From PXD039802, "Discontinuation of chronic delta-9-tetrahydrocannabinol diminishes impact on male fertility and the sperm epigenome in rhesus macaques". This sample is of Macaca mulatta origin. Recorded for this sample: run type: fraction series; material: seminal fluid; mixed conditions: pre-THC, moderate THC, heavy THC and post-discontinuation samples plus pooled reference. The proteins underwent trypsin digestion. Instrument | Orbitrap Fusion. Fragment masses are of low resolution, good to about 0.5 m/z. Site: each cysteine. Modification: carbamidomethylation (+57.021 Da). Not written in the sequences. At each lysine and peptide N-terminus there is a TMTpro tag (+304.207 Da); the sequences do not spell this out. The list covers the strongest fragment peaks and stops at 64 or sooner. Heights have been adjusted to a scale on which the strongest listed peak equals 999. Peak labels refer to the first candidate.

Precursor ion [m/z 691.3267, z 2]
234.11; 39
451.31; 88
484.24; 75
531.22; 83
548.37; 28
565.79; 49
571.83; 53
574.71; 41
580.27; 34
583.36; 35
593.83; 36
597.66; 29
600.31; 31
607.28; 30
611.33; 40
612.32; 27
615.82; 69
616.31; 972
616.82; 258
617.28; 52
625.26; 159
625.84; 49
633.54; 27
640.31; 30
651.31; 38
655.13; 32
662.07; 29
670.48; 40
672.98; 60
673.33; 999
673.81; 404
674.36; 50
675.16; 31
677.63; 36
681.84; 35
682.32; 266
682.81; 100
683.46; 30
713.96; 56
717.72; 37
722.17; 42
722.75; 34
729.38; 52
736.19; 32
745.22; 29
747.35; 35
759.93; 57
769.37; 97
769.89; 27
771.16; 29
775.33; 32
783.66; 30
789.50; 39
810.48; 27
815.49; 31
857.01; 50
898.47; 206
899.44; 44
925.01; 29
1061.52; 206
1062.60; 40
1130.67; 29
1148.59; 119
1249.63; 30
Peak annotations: y2 (234.11); y4 (484.24); b2 (583.36); b3 (769.37); b4 (898.47); b5 (1061.52); b6 (1148.59); b7 (1249.63); prec-H2O(2+) (682.32); b4 M+1 (899.44); b5 M+1 (1062.60)
Possible peptides:
- FMWEYSTN [0.99]
PTMs: only the fixed ones
Cleavages seen: 6 of 7
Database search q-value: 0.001
Protein: Vitamin D-binding protein (GC, F6WR51)
Location: 175-182
Neutral mass: 1380.639 Da
Peptide ends: one end was not made by the enzyme